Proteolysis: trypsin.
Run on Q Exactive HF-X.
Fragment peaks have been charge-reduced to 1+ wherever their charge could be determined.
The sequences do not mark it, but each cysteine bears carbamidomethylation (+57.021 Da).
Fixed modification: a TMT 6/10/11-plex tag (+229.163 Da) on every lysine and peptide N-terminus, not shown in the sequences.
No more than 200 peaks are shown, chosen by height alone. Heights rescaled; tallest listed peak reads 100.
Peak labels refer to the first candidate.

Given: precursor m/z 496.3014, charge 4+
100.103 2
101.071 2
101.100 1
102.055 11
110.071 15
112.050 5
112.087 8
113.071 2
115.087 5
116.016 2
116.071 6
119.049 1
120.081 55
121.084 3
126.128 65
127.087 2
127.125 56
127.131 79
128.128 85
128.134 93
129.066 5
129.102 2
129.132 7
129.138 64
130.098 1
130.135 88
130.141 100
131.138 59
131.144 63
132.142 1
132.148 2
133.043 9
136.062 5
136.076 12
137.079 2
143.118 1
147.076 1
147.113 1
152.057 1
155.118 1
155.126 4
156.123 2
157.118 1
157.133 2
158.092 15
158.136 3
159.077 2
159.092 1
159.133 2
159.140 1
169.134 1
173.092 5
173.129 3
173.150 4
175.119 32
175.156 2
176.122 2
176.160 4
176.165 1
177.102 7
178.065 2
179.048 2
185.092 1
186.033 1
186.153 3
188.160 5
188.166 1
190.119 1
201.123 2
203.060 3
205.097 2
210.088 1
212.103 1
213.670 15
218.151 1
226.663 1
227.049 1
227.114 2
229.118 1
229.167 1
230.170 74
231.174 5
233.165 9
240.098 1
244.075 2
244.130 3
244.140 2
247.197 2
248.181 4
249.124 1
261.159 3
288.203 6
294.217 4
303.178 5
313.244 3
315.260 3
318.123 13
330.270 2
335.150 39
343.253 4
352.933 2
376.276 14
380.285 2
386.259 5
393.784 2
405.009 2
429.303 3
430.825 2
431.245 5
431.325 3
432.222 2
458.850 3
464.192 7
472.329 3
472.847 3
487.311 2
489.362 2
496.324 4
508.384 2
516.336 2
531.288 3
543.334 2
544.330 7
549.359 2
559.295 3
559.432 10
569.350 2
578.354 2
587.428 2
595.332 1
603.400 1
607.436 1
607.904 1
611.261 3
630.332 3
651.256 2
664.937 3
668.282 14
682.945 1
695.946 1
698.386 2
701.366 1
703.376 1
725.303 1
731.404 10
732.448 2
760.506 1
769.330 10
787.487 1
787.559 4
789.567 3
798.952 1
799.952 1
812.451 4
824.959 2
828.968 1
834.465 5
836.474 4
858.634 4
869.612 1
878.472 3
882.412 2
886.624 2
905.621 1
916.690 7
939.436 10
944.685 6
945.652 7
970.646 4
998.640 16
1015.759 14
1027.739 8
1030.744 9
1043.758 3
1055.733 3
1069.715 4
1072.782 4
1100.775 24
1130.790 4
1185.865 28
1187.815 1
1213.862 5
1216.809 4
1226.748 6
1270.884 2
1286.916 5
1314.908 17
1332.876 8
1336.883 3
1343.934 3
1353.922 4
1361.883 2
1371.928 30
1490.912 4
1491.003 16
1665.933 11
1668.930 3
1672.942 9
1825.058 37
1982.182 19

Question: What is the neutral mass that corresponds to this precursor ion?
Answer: Neutral mass = 4 × (m/z − 1.00728) = 1981.176 Da.

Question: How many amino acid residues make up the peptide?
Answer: It contains 11 residues.

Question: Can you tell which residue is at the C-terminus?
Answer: R, that is, arginine.

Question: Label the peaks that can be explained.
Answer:
102.055 → imm E
112.087 → imm R-NH3
120.081 → imm F
121.084 → imm F+i
126.128 → tag reporter
127.125 → tag reporter
127.131 → tag reporter
128.128 → tag reporter
128.134 → tag reporter
129.132 → tag reporter
129.138 → tag reporter
130.135 → tag reporter
130.141 → tag reporter
131.138 → tag reporter
131.144 → tag reporter
132.142 → tag reporter+i
132.148 → tag reporter+i
133.043 → imm C(cam)
158.092 → y1-NH3
175.119 → y1
176.122 → y1+i
230.170 → tag ion
231.174 → tag ion+i
294.217 → b1²⁺
318.123 → y2-NH3
335.150 → y2
464.192 → y3
472.847 → b2²⁺
559.432 → a1
587.428 → b1
607.436 → b5²⁺
611.261 → y4
651.256 → y5-NH3
668.282 → y5
698.386 → y10²⁺
769.330 → y6
882.412 → y7
916.690 → a2
939.436 → y8
944.685 → b2
1015.759 → a3
1043.758 → b3
1072.782 → a4
1100.775 → b4
1185.865 → a5
1213.862 → b5
1286.916 → a6
1314.908 → b6
1343.934 → a7
1353.922 → b7-H2O
1371.928 → b7
1982.182 → p

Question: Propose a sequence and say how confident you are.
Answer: KKVGLTGFECR
Estimated confidence: 99%
Could also be: -

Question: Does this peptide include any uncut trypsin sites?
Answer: Yes: after K1 and K2 (2 in all).

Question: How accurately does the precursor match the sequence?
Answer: The computed m/z is 496.3011; the error is therefore +0.7 ppm.

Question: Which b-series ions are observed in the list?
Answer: b1, b2, b3, b4, b5, b6 and b7.